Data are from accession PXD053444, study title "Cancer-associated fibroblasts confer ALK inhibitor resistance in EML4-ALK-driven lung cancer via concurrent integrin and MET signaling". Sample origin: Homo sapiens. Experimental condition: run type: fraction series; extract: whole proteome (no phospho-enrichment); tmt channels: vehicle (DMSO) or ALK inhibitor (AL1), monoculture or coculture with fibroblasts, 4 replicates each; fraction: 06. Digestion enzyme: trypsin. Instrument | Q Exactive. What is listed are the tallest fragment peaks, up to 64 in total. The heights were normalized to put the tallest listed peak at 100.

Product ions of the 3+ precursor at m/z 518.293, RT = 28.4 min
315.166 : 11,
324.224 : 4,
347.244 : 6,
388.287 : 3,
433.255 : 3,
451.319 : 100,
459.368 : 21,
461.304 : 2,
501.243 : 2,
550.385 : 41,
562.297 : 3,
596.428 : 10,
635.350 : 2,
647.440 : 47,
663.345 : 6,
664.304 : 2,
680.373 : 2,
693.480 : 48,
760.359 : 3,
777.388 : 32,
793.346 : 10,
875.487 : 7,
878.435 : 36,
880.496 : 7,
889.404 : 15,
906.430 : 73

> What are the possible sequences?
LYRETNEPVK(tmtpro) (0.99)

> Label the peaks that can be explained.
324.224 [y3²⁺], 433.255 [b3], 451.319 [y1], 501.243 [internal-RETN], 550.385 [y2], 562.297 [b4], 635.350 [a5], 647.440 [y3], 663.345 [b5], 760.359 [b6-NH3], 777.388 [b6], 878.435 [a7], 889.404 [b7-NH3], 906.430 [b7]

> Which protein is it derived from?
X-ray repair cross-complementing protein 6 (XRCC6, P12956), residues 288 to 297.